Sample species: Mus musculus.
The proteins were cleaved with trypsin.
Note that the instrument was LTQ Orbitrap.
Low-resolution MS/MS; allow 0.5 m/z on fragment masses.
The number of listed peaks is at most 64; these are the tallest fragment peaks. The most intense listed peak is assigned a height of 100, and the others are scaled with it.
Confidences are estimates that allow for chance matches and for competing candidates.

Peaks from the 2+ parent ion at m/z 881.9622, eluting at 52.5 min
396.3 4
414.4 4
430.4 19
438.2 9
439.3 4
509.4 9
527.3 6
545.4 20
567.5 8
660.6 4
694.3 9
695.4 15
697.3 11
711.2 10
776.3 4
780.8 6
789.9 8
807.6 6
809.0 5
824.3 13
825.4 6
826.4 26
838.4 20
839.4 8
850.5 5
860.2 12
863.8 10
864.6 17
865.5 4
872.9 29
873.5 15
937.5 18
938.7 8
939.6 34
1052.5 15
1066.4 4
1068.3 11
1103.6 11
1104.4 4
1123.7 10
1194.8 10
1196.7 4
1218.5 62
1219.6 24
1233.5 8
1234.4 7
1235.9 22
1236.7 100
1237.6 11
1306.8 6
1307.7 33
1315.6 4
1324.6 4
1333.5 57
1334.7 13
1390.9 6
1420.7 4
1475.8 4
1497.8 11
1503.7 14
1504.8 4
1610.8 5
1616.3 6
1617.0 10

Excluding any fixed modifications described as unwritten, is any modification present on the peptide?
Yes, as follows: a heavy SILAC label on R15.

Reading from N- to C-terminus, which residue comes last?
R, arginine.

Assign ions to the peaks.
y4 = 567.5, y5 = 695.4, y6 = 826.4, y7 = 939.6, y8 = 1052.5, y9 = 1123.7, y10 = 1194.8, y13²⁺ = 789.9, b7 = 711.2, b8 = 824.3, b9 = 937.5, b11 = 1196.7, b12 = 1324.6, b7-NH3 = 694.3, b12-H2O = 1306.8, b12-NH3 = 1307.7, prec-H2O²⁺ = 872.9

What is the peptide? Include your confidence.
LAQQQAALLMQQEER[+6.0201]
Estimated probability: 0.99

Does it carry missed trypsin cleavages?
Missed sites: 0.

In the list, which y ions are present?
y4, y5, y6, y7, y8, y9, y10 and y13.

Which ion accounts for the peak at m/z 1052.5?
Identity of m/z 1052.5: y8 - the last 8 residues (LLMQQEER), charge 1+.

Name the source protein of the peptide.
Splicing factor 3B subunit 2 (Sf3b2, Q3UJB0), residues 149 to 163.